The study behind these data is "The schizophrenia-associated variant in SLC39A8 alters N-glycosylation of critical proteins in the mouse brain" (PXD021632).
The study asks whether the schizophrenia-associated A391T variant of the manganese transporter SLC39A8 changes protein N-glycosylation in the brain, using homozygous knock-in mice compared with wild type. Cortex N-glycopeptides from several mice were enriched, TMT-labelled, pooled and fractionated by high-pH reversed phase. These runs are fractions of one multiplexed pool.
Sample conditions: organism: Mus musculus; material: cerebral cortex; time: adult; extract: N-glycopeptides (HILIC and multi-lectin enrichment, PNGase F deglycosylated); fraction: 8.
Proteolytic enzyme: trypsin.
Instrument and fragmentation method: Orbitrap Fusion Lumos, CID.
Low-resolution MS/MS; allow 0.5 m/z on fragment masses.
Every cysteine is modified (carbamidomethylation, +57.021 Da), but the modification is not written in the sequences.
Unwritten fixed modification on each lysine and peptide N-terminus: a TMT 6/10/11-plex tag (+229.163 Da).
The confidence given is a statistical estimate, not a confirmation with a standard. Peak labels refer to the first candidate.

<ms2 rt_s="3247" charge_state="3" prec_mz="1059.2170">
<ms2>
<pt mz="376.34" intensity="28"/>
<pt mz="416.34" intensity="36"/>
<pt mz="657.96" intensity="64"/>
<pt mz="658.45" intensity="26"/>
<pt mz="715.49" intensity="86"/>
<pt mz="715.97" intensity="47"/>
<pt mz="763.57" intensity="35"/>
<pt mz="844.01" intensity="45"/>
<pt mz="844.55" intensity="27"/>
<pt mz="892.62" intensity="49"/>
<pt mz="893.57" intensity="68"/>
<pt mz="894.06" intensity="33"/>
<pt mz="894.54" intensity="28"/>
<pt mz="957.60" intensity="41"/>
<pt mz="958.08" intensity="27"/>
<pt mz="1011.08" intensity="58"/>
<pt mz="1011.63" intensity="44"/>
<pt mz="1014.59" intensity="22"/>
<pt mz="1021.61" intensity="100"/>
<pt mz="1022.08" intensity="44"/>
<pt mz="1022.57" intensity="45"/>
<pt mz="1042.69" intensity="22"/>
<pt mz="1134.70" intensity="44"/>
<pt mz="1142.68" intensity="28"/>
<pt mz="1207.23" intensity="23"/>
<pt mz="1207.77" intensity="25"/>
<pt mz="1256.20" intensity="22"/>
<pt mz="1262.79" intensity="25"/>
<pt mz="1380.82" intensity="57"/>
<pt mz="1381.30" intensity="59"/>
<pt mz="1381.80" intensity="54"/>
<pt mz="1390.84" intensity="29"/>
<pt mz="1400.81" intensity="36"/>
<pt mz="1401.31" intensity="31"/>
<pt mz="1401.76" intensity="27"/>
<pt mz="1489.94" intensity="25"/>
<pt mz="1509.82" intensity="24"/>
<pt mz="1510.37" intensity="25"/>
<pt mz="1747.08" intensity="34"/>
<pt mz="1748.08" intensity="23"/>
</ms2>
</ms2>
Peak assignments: {"376.34": "y1", "416.34": "b1", "657.96": "b7(2+)", "715.49": "b8(2+)", "763.57": "y4", "844.01": "b11(2+)", "892.62": "y5", "893.57": "b12(2+)", "957.60": "b13(2+)", "1021.61": "y6", "1042.69": "a5", "1134.70": "y7", "1142.68": "b16(2+)", "1207.23": "b17(2+)", "1262.79": "y8", "1380.82": "y20(2+)", "1390.84": "y9", "1400.81": "b20(2+)", "1489.94": "y10", "1747.08": "y13", "1748.08": "y13 iso1"}
Best candidate: WPAEKEN[+0.9840]DTGVVQQLEECQVK
Confidence: 0.90
Mods: deamidation on N7
Calculated monoisotopic mass: 3174.6476 Da
Backbone bonds with an ion: 11 of 20
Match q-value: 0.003
Stretches of unproven order: P2-N7, T9-V11, C18-V20